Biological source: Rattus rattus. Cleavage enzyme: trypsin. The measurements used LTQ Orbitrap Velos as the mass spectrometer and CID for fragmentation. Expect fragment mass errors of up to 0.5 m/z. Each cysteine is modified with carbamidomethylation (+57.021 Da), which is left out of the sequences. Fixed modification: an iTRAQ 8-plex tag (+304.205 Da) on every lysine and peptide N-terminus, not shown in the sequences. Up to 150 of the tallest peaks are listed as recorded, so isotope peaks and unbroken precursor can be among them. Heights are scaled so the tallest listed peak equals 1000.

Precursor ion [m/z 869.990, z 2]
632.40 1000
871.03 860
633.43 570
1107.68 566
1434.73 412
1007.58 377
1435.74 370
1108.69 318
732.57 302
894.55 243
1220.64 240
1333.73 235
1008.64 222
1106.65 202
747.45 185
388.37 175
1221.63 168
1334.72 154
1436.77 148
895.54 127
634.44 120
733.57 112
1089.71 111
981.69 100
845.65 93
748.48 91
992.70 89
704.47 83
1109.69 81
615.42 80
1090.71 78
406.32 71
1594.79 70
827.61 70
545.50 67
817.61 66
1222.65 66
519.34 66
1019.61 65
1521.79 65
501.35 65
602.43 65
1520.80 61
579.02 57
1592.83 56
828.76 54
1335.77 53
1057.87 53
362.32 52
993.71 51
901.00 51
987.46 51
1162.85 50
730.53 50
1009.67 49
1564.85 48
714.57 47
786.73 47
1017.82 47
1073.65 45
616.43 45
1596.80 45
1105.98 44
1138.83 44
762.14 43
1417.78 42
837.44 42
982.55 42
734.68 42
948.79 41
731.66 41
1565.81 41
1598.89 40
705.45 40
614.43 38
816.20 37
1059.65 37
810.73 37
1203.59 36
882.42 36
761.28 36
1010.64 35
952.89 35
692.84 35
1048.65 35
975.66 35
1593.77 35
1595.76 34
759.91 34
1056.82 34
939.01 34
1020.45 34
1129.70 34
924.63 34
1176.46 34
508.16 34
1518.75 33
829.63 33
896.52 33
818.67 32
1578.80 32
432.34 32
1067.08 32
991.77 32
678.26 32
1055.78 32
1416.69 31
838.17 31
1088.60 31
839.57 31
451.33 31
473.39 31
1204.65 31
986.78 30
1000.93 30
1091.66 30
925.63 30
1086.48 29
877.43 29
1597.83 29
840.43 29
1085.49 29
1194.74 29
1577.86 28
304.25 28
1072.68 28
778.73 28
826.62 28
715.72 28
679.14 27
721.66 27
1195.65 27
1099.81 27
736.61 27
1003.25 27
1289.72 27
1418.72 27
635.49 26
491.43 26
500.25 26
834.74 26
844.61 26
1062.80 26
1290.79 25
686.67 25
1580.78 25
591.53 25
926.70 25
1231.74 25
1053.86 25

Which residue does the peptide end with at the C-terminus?
Arginine, symbol R.

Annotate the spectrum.
304.25  y2 +ER
432.34  y3 +Q
632.40  y5 +SL
747.45  y6 +D
894.55  y7 +F
1007.58  y8 +L
1106.65  y9 +V
1220.64  y10 +N
1333.73  y11 +L
406.32  b1 +T
519.34  b2 +L
732.57  b4 +NV
845.65  b5 +L
992.70  b6 +F
1107.68  b7 +D
1194.74  b8 +S
1564.85  b11 +LQE
614.43  y5-H2O
877.43  y7-NH3
1088.60  y9-H2O
501.35  b2-H2O
714.57  b4-H2O
827.61  b5-H2O
975.66  b6-NH3
1089.71  b7-H2O
491.43  a2
704.47  a4
817.61  a5
715.72  b4-H2O isotope
733.57  b4 isotope
748.48  y6 isotope
895.54  y7 isotope
993.71  b6 isotope
1008.64  y8 isotope
1108.69  b7 isotope
1195.65  b8 isotope
1221.63  y10 isotope
1334.72  y11 isotope
1565.81  b11 isotope

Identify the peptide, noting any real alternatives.
1. TLNVLFDSLQER (0.90)

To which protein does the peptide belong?
Kinesin family member 20B (Kif20b, A0A8I6AFD4, Rattus norvegicus), residues 175 to 186.

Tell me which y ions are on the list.
y2, y3, y5, y6, y7, y8, y9, y10 and y11.

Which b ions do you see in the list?
b1, b2, b4, b5, b6, b7, b8 and b11.